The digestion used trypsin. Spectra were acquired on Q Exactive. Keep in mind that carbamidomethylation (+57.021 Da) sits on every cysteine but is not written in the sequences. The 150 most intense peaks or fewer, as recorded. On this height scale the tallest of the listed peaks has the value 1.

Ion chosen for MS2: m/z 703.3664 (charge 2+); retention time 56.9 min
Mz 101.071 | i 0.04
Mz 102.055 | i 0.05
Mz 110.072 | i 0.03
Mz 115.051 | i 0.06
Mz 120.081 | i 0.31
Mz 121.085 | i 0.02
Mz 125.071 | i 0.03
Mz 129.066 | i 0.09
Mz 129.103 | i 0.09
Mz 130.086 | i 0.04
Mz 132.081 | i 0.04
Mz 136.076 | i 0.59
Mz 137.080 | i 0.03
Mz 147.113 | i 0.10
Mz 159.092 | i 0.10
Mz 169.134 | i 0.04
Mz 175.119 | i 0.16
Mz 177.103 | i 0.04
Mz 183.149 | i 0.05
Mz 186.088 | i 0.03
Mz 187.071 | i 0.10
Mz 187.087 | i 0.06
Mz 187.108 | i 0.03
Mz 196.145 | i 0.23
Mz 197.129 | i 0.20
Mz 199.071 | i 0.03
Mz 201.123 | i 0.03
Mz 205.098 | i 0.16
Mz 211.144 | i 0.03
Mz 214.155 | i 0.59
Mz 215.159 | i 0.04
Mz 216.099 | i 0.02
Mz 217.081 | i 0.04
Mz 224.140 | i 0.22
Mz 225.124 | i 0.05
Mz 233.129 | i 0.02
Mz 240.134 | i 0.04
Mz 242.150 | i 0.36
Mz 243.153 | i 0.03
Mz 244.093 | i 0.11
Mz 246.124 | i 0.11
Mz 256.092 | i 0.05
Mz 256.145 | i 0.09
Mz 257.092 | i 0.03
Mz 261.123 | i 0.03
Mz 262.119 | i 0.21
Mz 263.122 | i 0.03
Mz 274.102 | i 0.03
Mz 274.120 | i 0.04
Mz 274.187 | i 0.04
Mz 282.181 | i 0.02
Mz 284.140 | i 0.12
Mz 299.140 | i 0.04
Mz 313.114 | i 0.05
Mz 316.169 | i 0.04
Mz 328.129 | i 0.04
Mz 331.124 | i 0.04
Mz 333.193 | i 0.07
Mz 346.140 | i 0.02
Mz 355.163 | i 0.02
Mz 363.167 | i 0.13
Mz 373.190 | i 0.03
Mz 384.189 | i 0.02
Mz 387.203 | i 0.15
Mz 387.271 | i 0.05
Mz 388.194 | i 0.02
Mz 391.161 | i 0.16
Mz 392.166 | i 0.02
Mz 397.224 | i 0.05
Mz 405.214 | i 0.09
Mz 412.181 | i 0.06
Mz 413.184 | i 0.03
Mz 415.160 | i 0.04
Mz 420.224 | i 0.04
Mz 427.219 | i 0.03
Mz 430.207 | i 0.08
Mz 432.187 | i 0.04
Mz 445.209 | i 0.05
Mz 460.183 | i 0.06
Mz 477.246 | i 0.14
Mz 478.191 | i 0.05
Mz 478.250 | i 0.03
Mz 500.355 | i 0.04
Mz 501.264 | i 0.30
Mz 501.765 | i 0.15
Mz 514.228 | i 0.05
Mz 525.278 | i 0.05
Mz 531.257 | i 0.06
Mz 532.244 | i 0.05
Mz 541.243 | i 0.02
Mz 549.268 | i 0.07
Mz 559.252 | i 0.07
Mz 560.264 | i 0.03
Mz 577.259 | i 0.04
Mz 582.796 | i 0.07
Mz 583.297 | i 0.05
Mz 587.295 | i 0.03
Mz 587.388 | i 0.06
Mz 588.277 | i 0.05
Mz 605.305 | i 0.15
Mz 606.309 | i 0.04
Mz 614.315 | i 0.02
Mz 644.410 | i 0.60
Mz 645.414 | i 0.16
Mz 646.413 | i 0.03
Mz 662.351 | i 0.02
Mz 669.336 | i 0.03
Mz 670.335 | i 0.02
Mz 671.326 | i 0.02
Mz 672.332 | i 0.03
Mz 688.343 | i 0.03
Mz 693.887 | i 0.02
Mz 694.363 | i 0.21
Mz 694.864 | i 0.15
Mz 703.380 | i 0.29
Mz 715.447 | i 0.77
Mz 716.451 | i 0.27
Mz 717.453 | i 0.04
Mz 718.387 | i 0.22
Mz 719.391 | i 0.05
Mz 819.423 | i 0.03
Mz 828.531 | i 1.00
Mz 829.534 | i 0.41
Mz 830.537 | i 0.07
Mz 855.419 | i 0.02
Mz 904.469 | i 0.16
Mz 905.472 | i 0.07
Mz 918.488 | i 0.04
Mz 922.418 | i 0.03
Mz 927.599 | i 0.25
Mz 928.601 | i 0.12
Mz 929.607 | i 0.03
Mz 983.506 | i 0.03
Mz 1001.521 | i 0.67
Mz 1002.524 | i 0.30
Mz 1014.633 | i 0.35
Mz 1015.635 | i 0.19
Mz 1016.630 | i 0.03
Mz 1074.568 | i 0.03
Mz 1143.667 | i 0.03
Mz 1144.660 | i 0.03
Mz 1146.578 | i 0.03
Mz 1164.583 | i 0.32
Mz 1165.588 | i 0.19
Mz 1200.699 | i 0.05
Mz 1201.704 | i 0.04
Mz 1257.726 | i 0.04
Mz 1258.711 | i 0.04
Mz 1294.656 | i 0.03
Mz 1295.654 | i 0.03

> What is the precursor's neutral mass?
Using (m/z − 1.00728) × 2, the mass is 1404.718 Da.

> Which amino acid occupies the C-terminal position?
It is lysine (K).

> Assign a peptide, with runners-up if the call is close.
QIYPWLQGSWK (prob. 0.99)

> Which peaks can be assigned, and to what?
a1 (101.071), y1-H2O (129.103), y1-NH3 (130.086), imm Y (136.076), imm Y+i (137.080), y1 (147.113), imm W (159.092), a2 (214.155), a2+i (215.159), b2-H2O (224.140), b2-NH3 (225.124), b2 (242.150), b2+i (243.153), y2-NH3 (316.169), y2 (333.193), b3-H2O (387.203), PWL internal (397.224), b3 (405.214), y3 (420.224), y4 (477.246), y4+i (478.250), y8^2 (501.264), y8^2+i (501.765), PWLQ internal (525.278), y9^2 (582.796), y9^2+i (583.297), y5-H2O (587.295), y5-NH3 (588.277), y5 (605.305), y5+i (606.309), PWLQGS internal (669.336), PWLQGS internal+i (670.335), b5-NH3 (671.326), b5 (688.343), precursor-H2O^2 (694.363), precursor-H2O^2+i (694.864), y6 (718.387), y6+i (719.391), y7 (904.469), y7+i (905.472), y8-H2O (983.506), y8 (1001.521), y8+i (1002.524), y9-H2O (1146.578), y9 (1164.583), y9+i (1165.588)
Another precursor seems to contribute: FGGESVLAGSIIVR (2+), giving y1 (175.119), b2 (205.098), b3 (262.119), y2 (274.187), y3 (387.271), b4 (391.161), b5 (478.191), y4 (500.355), b6 (577.259), y5 (587.388), y6 (644.410), y7 (715.447), y8 (828.531), y9 (927.599), y10 (1014.633), y11 (1143.667), y12 (1200.699), y13 (1257.726)